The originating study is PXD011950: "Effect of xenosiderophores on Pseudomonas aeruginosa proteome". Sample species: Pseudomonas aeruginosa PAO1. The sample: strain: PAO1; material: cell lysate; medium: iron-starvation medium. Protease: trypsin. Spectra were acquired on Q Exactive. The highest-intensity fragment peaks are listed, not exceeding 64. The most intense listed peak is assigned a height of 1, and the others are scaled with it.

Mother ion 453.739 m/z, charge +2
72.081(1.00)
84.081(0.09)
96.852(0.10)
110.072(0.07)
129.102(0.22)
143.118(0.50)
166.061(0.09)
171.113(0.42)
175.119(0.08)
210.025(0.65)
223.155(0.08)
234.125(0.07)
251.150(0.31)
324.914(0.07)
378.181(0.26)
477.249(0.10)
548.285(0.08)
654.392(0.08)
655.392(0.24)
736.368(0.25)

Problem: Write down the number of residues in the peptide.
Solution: 9 residues long.

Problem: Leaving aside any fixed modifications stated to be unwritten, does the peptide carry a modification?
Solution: Yes. What should be reported: carbamidomethylation on C7.

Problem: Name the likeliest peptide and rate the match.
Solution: VASTAVC[+57.0215]AK [99%]

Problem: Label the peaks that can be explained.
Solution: {"378.181": "y3", "477.249": "y4", "548.285": "y5", "736.368": "y7", "171.113": "b2", "129.102": "y1-H2O", "143.118": "a2", "72.081": "imm. V", "84.081": "imm. K-NH3"}

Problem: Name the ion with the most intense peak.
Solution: m/z 72.081 = imm. V; the immonium ion of valine.

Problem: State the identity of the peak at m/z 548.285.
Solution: m/z: 548.285 | Ion: y5 | Description: the last 5 residues (AVCAK), charge 1+